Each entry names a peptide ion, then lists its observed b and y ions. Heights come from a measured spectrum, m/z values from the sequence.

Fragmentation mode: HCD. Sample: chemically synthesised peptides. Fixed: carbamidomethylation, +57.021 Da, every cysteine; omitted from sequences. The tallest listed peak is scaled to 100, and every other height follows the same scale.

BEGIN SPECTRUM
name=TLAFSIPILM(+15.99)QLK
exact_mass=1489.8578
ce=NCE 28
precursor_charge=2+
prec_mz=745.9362
# mz;RelativeIntensity;assignment
147.113;1;y1
215.139;29;b2
286.176;31;b3
388.255;1;y3
429.760;6;y7++
433.245;6;b4
486.302;4;y8++
520.277;6;b5
535.291;4;y4
633.361;4;b6
648.375;4;y5
761.459;2;y6
858.512;100;y7
971.596;8;y8
1058.628;17;y9
1205.696;9;y10
1276.733;9;y11
END SPECTRUM

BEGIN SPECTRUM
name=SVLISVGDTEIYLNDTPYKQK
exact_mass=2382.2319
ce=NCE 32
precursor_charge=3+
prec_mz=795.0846
# mz;RelativeIntensity;assignment
147.113;12;y1
187.108;100;b2
275.171;10;y2
300.192;78;b3
403.266;14;y3
413.276;6;b4
497.254;3;y8++
566.330;3;y4
635.327;5;y10++
663.382;42;y5
691.869;7;y11++
764.430;26;y6
806.914;8;y13++
864.428;4;y14++
879.457;10;y7
892.939;20;y15++
942.473;12;y16++
985.989;36;y17++
993.500;31;y8
1042.531;11;y18++
1099.073;4;y19++
1106.584;25;y9
1269.647;43;y10
1382.731;18;y11
1511.774;5;y12
1612.822;4;y13
1784.870;6;y15
END SPECTRUM

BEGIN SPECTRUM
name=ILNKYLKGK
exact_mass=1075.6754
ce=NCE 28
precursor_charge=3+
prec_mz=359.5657
# mz;RelativeIntensity;assignment
147.113;9;y1
204.134;36;y2
227.175;9;b2
304.692;2;y5++
332.229;32;y3
368.739;20;y6++
425.761;84;y7++
445.313;35;y4
465.792;2;b8++
469.313;2;b4
482.303;100;y8++
608.377;68;y5
632.377;8;b5
736.472;32;y6
850.515;13;y7
END SPECTRUM

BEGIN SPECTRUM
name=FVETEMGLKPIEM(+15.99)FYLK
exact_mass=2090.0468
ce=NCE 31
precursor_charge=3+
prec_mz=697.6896
# mz;RelativeIntensity;assignment
147.113;56;y1
247.144;100;b2
260.197;36;y2
376.187;14;b3
423.260;16;y3
477.234;4;b4
528.775;14;y8++
570.329;14;y4
592.823;14;y9++
677.876;19;y11++
717.364;10;y5
743.396;24;y12++
807.917;10;y13++
846.407;16;y6
858.441;26;y14++
922.962;66;y15++
959.491;7;y7
972.496;19;y16++
972.978;19;b16++
1056.543;91;y8
1184.638;23;y9
1297.722;4;y10
1354.744;11;y11
END SPECTRUM

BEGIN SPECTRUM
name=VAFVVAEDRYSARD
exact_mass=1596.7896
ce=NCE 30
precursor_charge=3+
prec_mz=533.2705
# mz;RelativeIntensity;assignment
134.045;4;y1
171.113;16;b2
318.181;11;b3
384.193;7;y6++
417.250;3;b4
441.707;5;y7++
506.228;3;y8++
541.747;19;y9++
591.281;73;y10++
640.815;50;y11++
714.349;100;y12++
749.868;41;y13++
END SPECTRUM

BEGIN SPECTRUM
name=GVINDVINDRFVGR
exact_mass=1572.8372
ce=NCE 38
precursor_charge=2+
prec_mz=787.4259
# mz;RelativeIntensity;assignment
157.097;17;b2
175.119;29;y1
232.140;13;y2
270.181;12;b3
331.209;9;y3
384.224;2;b4
432.228;4;y7++
478.277;34;y4
488.770;8;y8++
499.251;12;b5
538.304;100;y9++
595.817;8;y10++
598.320;7;b6
634.378;22;y5
652.839;8;y11++
709.381;14;y12++
749.405;1;y6
758.915;2;y13++
863.448;2;y7
940.473;2;b9
976.532;2;y8
1075.601;2;y9
1096.575;4;b10
1243.643;2;b11
1304.671;2;y11
1342.711;1;b12
1399.733;4;b13
1417.755;9;y12
END SPECTRUM

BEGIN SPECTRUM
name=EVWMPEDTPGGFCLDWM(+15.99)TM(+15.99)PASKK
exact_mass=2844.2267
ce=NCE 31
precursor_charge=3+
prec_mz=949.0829
# mz;RelativeIntensity;assignment
147.113;7;y1
229.118;36;b2
275.208;10;y2
362.240;18;y3
415.198;100;b3
433.277;5;y4
530.330;58;y5
546.238;16;b4
677.365;10;y6
778.413;12;y7
925.448;9;y8
929.420;34;y16++
979.944;10;y17++
1037.458;4;y18++
1111.527;19;y9
1150.505;34;y20++
1226.554;9;y10
1499.669;4;y12
1857.833;6;y16
END SPECTRUM

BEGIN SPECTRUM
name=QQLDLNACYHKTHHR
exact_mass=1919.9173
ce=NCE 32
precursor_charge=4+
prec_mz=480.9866
# mz;RelativeIntensity;assignment
156.593;2;y2++
175.119;39;y1
225.122;5;y3++
257.124;9;b2
272.484;2;y6+++
275.646;4;y4++
312.178;27;y2
326.839;2;y7+++
339.693;8;y5++
370.208;2;b3
380.182;7;y8+++
403.861;13;y9+++
408.223;43;y6++
441.876;10;y10+++
449.237;26;y3
479.570;7;y11+++
485.235;12;b4
489.754;49;y7++
517.913;5;y12+++
550.284;54;y4
555.607;2;y13+++
569.770;66;y8++
598.320;8;b5
605.288;89;y9++
662.310;100;y10++
678.379;38;y5
712.362;3;b6
718.852;30;y11++
776.365;32;y12++
805.381;1;b13++
815.438;17;y6
978.502;6;y7
1138.532;3;y8
END SPECTRUM

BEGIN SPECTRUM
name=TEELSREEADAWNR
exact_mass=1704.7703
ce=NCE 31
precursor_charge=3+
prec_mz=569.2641
# mz;RelativeIntensity;assignment
175.119;3;y1
231.098;32;b2
289.162;3;y2
360.140;7;b3
475.241;7;y3
546.278;17;y4
573.768;3;y9++
617.284;21;y10++
661.305;7;y5
673.826;32;y11++
716.357;1;b6
732.342;5;y6
738.347;100;y12++
802.869;16;y13++
861.385;2;y7
990.428;1;y8
END SPECTRUM

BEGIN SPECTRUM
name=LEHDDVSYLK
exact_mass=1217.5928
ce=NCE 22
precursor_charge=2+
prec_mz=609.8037
# mz;RelativeIntensity;assignment
147.113;7;y1
243.134;7;b2
260.197;4;y2
380.193;8;b3
423.260;1;y3
488.740;100;y8++
495.220;2;b4
510.292;2;y4
553.262;14;y9++
709.315;2;b6
724.388;4;y6
796.347;1;b7
839.415;10;y7
959.411;4;b8
976.473;10;y8
1072.495;5;b9
END SPECTRUM

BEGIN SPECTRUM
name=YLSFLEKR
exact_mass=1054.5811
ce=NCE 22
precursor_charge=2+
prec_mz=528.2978
# mz;RelativeIntensity;assignment
175.119;6;y1
277.155;53;b2
303.214;33;y2
346.708;2;y5++
364.187;11;b3
390.224;61;y6++
432.257;8;y3
446.766;22;y7++
545.341;15;y4
624.339;2;b5
692.409;15;y5
753.382;9;b6
779.441;100;y6
881.477;1;b7
892.525;4;y7
END SPECTRUM